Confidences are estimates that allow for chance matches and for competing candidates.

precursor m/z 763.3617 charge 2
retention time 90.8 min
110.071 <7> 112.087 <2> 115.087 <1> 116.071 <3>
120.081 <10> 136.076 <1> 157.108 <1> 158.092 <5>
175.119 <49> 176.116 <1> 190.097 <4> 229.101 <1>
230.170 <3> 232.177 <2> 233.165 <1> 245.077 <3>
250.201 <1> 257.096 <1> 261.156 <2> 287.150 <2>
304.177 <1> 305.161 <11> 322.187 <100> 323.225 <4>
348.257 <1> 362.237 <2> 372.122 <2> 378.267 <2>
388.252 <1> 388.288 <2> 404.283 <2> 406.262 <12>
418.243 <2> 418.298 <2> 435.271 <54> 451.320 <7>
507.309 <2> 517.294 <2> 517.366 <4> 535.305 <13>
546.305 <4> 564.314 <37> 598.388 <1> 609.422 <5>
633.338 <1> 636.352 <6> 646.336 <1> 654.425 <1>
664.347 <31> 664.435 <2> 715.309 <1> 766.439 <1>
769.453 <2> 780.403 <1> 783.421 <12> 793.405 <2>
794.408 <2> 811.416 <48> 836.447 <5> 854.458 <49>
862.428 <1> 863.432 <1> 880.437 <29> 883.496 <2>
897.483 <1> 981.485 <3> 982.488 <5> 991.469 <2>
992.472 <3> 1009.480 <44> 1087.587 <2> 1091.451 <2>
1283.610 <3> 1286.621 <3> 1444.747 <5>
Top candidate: [+304.2071]-TEEFC[+47.9847]EIFR [strong, 90%]
Elemental formula: C60[13C]7H101N13[15N]2O23S
Calculated monoisotopic mass: 1524.7091 Da
Intensity explained: 64%
Backbone bonds with an ion: 8 of 8
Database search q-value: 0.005
Measured neutral mass: 1524.709 Da
Order not fixed by the main ion series: none
Peak annotations: 175.119 [y1], 322.187 [y2], 435.271 [y3], 564.314 [y4], 715.309 [y5], 406.262 [b1], 535.305 [b2], 664.347 [b3], 811.416 [b4], 1091.451 [b6], 157.108 [y1-H2O], 158.092 [y1-NH3], 304.177 [y2-H2O], 305.161 [y2-NH3], 418.243 [y3-NH3], 546.305 [y4-H2O], 517.294 [b2-H2O], 646.336 [b3-H2O], 793.405 [b4-H2O], 378.267 [a1], 507.309 [a2], 636.352 [a3], 783.421 [a4], 112.087 [imm. R-NH3], 120.081 [imm. F], 794.408 [b4-H2O M+1]

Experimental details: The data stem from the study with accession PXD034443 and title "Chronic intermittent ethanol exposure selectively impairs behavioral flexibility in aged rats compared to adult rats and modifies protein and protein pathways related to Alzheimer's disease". Species sampled: Rattus norvegicus. Experimental condition: material: hippocampus; time: aged (70 weeks old at start); tmt mix: ethanol gavage and water gavage rats; fraction: 14. Protein digestion was performed with trypsin. Mass spectrometer used: Q Exactive HF.